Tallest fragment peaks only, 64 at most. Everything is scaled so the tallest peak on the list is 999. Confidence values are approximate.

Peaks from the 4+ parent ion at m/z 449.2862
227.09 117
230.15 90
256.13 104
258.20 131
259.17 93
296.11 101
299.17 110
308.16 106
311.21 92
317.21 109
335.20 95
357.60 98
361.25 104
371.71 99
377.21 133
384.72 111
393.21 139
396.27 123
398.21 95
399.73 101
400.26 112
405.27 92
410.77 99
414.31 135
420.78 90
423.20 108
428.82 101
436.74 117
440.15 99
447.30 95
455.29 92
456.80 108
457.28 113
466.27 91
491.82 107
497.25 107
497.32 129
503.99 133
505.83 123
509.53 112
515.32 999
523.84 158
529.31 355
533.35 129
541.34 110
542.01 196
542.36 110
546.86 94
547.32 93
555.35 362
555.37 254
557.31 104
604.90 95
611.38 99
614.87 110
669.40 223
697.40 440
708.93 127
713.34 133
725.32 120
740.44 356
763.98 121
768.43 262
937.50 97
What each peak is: 361.25 = y3 +TLK, 515.32 = y5 +PG, 763.98 = y14^2+, 542.01 = y15^3+ +P, 455.29 = b8^2+, 708.93 = b14-NH3^2+
Candidate: AVPEKKKKVATVPGTLK
Match probability: 0.90
Modified residues: none
Calculated monoisotopic mass: 1793.1139 Da
Error: +1.0 ppm
Explained intensity: 17%
Bond coverage: 5 of 16
Species: Mus musculus
Neutral mass: 1793.116 Da
Stretches of unproven order: A1-V2, E4-K8, V9-V12, P13-G14, T15-K17

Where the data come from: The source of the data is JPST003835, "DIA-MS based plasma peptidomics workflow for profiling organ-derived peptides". The material is from Mus musculus. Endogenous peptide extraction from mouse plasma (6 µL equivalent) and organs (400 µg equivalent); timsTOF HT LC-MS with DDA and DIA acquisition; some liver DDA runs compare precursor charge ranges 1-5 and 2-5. The sample: material: liver; extract: endogenous peptide extract. Sample preparation did not include digestion with a protease. Instrument used: timsTOF HT.